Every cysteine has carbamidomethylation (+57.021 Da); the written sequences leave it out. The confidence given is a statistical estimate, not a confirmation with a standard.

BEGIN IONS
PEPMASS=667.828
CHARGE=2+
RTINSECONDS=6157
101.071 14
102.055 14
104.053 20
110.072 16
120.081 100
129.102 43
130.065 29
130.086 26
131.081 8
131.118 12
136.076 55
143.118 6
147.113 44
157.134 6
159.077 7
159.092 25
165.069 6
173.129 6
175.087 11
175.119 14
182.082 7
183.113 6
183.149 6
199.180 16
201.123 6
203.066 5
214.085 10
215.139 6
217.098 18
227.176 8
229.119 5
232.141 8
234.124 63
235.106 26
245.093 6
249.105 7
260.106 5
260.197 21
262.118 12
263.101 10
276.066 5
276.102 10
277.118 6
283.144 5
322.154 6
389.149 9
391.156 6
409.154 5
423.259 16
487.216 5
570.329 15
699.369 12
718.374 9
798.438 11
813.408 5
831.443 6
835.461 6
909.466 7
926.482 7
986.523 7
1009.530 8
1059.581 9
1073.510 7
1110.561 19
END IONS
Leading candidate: NFM(ox)QVEFYLK
Chance of being right: 99%
Modified residues: oxidation on M3
Theoretical neutral mass: 1333.6377 Da
Matched intensity: 57%
Backbone bonds with an ion: 8 of 9
Measured neutral mass: 1333.641 Da
Labelled peaks: {"101.071": "imm Q", "102.055": "imm E", "104.053": "imm M", "120.081": "imm F", "129.102": "y1-18", "130.086": "y1-17", "136.076": "imm Y", "147.113": "y1", "201.123": "internal VE-28", "229.119": "internal VE", "234.124": "a2", "245.093": "b2-17", "260.197": "y2", "262.118": "b2", "276.102": "internal M(ox)Q", "277.118": "internal EF", "409.154": "b3", "423.259": "y3", "570.329": "y4", "699.369": "y5", "798.438": "y6", "909.466": "y7-17", "1009.530": "y8-64"}

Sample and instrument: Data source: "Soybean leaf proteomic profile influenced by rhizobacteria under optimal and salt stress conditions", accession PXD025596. organism=Glycine max. The sample: material: leaf; setting: growth chamber, vermiculite; time: 28 days after planting. Digested with trypsin. The instrument in this experiment was Q Exactive HF.